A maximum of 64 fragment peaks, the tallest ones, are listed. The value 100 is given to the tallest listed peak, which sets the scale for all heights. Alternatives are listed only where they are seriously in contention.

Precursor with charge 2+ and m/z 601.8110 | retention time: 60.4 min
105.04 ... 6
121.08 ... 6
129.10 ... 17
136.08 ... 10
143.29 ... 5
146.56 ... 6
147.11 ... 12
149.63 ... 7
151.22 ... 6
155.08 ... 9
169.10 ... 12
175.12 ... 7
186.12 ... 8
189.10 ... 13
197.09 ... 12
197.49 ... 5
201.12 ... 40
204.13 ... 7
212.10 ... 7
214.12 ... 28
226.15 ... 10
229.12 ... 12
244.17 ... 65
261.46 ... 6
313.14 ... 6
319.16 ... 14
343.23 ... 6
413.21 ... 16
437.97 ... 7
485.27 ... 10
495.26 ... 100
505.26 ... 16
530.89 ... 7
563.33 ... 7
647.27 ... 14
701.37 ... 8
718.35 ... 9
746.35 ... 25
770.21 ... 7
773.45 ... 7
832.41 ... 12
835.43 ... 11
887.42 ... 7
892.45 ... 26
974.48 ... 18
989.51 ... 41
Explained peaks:
y1 +K	147.11
y2 +P	244.17
y3 +V	343.23
y8	835.43
y9 +G	892.45
y10 +P	989.51
y10^2+	495.26
b2 +VN	214.12
y1-18	129.10
y2-18	226.15
b2-17	197.09
a2	186.12
internal PG	155.08
internal NP	212.10
immonium Y	136.08
Suggested sequence: VNPGGSQGYVPK - 99%
Modifications: none
Molecular formula: C53H83N15O17
Monoisotopic mass: 1201.6091 Da
Precursor error: -1.4 ppm
Share of listed intensity explained: 53%
Bond coverage: 6 of 11
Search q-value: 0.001
Observed mass: 1201.607 Da

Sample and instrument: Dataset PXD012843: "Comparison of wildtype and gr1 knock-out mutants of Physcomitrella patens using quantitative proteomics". The sample originates from Physcomitrium patens. Sample conditions: material: protonema; treatment: low light; mixed genotypes: wild type background (plastid roGFP2 sensor line) and gr1 knockout. The proteins were cleaved with trypsin. Spectra were acquired by HCD fragmentation; the instrument was Q Exactive.